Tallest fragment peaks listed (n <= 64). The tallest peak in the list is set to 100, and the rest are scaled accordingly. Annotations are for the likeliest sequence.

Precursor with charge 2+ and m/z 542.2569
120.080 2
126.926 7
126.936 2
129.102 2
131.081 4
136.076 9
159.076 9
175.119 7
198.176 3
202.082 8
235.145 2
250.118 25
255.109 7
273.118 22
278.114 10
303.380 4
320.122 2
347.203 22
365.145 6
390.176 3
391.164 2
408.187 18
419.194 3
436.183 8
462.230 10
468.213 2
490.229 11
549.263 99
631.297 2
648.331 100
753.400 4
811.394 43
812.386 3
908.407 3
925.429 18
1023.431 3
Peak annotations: 131.081 a2, 136.076 imm(Y), 159.076 b2, 175.119 y1, 202.082 int(SN), 250.118 int(NY-CO), 255.109 b3-H2O, 273.118 b3, 278.114 int(NY), 347.203 y3, 365.145 int(SNY), 408.187 a4, 436.183 b4, 462.230 y4, 549.263 y5, 648.331 y6, 811.394 y7, 908.407 y8-NH3, 925.429 y8
Peptide: ASNYVSDTAR
Match confidence: 99%
Calculated monoisotopic mass: 1082.4993 Da; Precursor mass error: -0.0 ppm; Explained intensity: 88%; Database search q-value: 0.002

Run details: Protease for the digest: trypsin. Acquired with HCD fragmentation.